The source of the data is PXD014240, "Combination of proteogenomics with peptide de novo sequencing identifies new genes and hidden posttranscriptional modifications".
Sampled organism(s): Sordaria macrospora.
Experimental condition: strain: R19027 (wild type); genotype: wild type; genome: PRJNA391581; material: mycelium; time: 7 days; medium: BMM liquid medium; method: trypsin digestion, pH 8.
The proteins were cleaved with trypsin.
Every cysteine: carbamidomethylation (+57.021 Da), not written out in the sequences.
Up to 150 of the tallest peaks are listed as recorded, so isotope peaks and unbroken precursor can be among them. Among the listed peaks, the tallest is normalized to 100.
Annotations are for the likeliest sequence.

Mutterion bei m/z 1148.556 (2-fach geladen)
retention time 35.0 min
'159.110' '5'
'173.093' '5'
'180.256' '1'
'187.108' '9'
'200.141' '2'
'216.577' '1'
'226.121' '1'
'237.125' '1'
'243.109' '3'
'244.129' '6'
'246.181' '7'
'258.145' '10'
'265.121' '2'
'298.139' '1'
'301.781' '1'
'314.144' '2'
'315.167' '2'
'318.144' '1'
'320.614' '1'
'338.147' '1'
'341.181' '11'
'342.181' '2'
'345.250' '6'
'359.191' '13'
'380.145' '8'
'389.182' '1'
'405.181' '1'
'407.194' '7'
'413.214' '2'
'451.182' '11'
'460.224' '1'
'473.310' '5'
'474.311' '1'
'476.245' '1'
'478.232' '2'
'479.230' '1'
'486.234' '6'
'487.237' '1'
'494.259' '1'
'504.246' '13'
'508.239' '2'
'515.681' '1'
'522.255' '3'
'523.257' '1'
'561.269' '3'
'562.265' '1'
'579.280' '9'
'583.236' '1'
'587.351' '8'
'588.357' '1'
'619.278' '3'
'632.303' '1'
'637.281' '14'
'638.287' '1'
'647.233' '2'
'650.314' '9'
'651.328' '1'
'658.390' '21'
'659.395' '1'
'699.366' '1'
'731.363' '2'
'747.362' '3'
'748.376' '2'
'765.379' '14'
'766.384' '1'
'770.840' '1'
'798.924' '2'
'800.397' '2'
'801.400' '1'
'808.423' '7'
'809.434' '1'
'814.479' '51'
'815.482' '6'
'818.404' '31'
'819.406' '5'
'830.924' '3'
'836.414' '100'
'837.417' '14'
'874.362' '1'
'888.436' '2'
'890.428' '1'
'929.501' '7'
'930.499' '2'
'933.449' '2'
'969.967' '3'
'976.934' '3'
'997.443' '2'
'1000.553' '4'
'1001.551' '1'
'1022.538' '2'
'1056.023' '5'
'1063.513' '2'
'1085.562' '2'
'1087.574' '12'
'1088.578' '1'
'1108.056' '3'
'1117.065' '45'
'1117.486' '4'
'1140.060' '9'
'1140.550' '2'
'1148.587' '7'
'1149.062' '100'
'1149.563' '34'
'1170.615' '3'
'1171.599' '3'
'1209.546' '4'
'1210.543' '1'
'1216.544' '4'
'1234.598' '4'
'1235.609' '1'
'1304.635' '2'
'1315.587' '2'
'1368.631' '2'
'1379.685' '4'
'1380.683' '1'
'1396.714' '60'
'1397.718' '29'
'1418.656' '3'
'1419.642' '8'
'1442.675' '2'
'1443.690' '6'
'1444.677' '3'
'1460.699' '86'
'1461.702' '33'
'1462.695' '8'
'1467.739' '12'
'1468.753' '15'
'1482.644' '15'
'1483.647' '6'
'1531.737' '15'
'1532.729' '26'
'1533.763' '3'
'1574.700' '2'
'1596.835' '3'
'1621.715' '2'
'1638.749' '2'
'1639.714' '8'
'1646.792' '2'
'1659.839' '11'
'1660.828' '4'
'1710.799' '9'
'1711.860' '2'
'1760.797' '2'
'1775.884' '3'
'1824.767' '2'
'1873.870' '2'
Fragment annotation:
246.18,y2
345.25,y3
473.31,y4
587.35,y5
658.39,y6
814.48,y8
929.50,y9
1000.55,y10
1087.57,y11
1234.60,y12
1460.70,y14
1531.74,y15
1659.84,y16
187.11,b2
258.15,b3
359.19,b4
522.26,b5
637.28,b6
765.38,b7
836.41,b8
1209.55,b11
1482.64,b14
1638.75,b16
1170.62,y12-CH4SO
1396.71,y14-CH4SO
1443.69,y14-NH3
1467.74,y15-CH4SO
341.18,b4-H2O
504.25,b5-H2O
619.28,b6-H2O
747.36,b7-H2O
818.40,b8-H2O
1621.72,b16-NH3
159.11,a2
494.26,a5
808.42,a8
1140.06,precursor-NH3²⁺
173.09,internal AT
200.14,internal KA
237.13,internal TY-CO
243.11,internal NQ
244.13,internal DK
265.12,internal TY
298.14,internal APE
314.14,internal ANQ
315.17,internal DKA
380.15,internal TYD
407.19,internal YDK
413.21,internal VANQ
451.18,internal ATYD
478.23,internal YDKA
508.24,internal TYDK
647.23,internal PEM[Oxidation]SAD
474.31,y4 iso1
523.26,b5 iso1
588.36,y5 iso1
638.29,b6 iso1
659.40,y6 iso1
766.38,b7 iso1
815.48,y8 iso1
819.41,b8-H2O iso1
837.42,b8 iso1
930.50,y9 iso1
1001.55,y10 iso1
1088.58,y11 iso1
1210.54,b11 iso1
1235.61,y12 iso1
1397.72,y14-CH4SO iso1
1461.70,y14 iso1
1462.70,y14 iso2
1468.75,y15-CH4SO iso1
1483.65,b14 iso1
1532.73,y15 iso1
Likeliest peptide: SVATYDKAPEM[Oxidation]SADGVANQVVK
Reliability: 0.99
Alternative assignments: nothing close
PTMs: oxidation on M11
Formula: C97H158N26O36S
Theoretical neutral mass: 2295.1053 Da
Intensity explained: 69%
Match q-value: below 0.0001
Protein: 2,3-bisphosphoglycerate-independent phosphoglycerate mutase (SMACR_03693, A0A8S9A4J1)